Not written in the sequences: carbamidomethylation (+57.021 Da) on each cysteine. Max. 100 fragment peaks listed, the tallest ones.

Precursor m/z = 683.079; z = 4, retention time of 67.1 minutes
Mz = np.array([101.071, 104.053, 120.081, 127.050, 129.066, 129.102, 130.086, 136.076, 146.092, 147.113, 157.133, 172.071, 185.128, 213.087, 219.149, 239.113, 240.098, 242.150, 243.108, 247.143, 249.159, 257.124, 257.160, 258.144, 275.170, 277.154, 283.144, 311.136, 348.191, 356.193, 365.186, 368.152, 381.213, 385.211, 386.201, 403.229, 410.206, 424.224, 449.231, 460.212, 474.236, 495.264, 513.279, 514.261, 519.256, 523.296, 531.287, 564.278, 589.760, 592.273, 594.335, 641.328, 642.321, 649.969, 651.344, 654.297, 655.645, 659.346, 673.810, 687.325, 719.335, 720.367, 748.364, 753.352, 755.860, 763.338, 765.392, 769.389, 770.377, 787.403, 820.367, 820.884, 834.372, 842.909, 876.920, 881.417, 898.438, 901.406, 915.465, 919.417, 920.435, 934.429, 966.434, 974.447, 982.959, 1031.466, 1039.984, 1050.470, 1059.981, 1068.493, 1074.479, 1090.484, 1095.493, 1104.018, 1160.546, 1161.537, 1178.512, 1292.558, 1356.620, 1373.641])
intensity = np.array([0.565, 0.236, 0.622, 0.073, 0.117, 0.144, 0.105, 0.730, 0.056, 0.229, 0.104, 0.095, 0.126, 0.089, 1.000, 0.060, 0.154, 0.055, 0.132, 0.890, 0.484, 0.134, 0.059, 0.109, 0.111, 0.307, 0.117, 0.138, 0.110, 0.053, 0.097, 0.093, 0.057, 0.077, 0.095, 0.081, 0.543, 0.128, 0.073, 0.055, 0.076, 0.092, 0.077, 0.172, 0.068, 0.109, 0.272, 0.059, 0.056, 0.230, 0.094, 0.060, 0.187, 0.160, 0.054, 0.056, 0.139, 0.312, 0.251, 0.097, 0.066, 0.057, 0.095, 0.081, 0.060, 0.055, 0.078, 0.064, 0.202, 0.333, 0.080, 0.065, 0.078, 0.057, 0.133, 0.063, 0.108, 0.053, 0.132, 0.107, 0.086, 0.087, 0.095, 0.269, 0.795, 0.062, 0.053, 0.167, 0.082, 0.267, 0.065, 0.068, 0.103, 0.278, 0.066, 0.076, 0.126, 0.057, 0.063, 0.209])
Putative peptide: VFYLAGNPDIEHPETMQQQQQQK, very high, 99%
PTMs: none
Explained intensity: 80%
Backbone bonds with an ion: 18 of 22
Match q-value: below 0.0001
Order not fixed by the main ion series: V1-F2, P13-M16
What each peak is: a2 = 219.149 | b2 = 247.143 | y16(2+) = 982.959 | Imm-Y = 136.076 | Imm-F = 120.081 | Imm-Q = 101.071 | b3 = 410.206 | internal-YL-CO = 249.159 | y6 = 787.403 | y5 = 659.346 | internal-YL = 277.154 | y19(2+) = 1104.018 | y4 = 531.287 | y16-NH3(2+) = 974.447 | y18(2+) = 1068.493 | Imm-M = 104.053 | internal-PDIEH = 592.273 | y1 = 147.113 | y11 = 1373.641 | y6-NH3 = 770.377 | y5-NH3 = 642.321 | y4-NH3 = 514.261 | y1-H2O = 129.102 | y16(3+) = 655.645 | internal-FY = 311.136 | internal-QQ = 257.124 | y14(2+) = 876.920 | internal-AGN = 243.108 | y7 = 915.465 | internal-FYL = 424.224 | internal-LA = 185.128 | internal-FY-CO = 283.144 | internal-AG = 129.066 | y2 = 275.170 | internal-YLA = 348.191 | y2-NH3 = 258.144 | b4 = 523.296 | y7-NH3 = 898.438 | y1-NH3 = 130.086 | internal-LA-CO = 157.133 | y19-NH3(2+) = 1095.493 | y11(2+) = 687.325 | y3-NH3 = 386.201 | internal-GN = 172.071 | b7-NH3 = 748.364 | b5 = 594.335 | internal-PD = 213.087 | y15(2+) = 934.429 | y18-NH3(2+) = 1059.981 | y3 = 403.229 | y13(2+) = 820.367 | b7 = 765.392 | y4-H2O = 513.279 | y20(2+) = 1160.546 | y11-NH3 = 1356.620 | y17-NH3(2+) = 1031.466 | y12(2+) = 755.860 | y2-H2O = 257.160 | internal-LAG = 242.150 | b6 = 651.344 | internal-LAGN = 356.193 | y17(2+) = 1039.984

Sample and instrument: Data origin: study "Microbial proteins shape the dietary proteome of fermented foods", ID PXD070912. The sample: material: tempeh; extract: SDS lysate, S-Trap tryptic peptides. Proteolytic enzyme: trypsin. Spectra were acquired by HCD fragmentation; the instrument was Orbitrap Exploris 480.